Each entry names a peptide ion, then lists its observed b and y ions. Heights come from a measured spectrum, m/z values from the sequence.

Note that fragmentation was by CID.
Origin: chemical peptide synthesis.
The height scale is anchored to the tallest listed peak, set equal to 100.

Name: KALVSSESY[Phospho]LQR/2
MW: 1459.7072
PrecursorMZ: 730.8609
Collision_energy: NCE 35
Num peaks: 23
303.178 3 y2
313.223 4 b3
412.292 25 b4
416.262 5 y3
481.703 4 y7^2+
499.324 7 b5
574.753 2 y9^2+
586.356 3 b6
631.295 3 y10^2+
659.291 7 y4
666.813 4 y11^2+
715.398 11 b7
746.323 22 y5
802.430 3 b8
875.366 5 y6
962.398 33 y7
1045.460 3 b9
1049.430 100 y8
1148.498 37 y9
1158.544 4 b10
1261.582 19 y10
1286.603 6 b11
1332.620 16 y11

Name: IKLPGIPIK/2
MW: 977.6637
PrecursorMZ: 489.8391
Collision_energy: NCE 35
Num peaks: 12
242.186 41 b2
355.270 34 b3
357.250 8 y3
369.250 1 y7^2+
433.297 17 y8^2+
527.355 2 y5
622.429 5 b6
624.408 100 y6
719.481 3 b7
737.492 96 y7
832.565 3 b8
865.587 1 y8

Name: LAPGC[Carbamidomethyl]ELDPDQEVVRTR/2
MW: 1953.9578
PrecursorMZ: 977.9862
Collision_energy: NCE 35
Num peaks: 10
550.296 15 y9^2+
628.276 1 b6
630.405 2 y5
664.352 2 y11^2+
741.360 3 b7
856.387 32 b8
885.926 14 y15^2+
887.506 30 y7
1068.467 8 b10
1099.585 100 y9

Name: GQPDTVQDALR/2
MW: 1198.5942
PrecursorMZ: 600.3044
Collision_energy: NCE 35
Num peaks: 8
186.087 3 b2
359.240 1 y3
474.267 1 y4
499.215 5 b5
507.764 100 y9^2+
701.394 2 y6
802.442 1 y7
1014.521 27 y9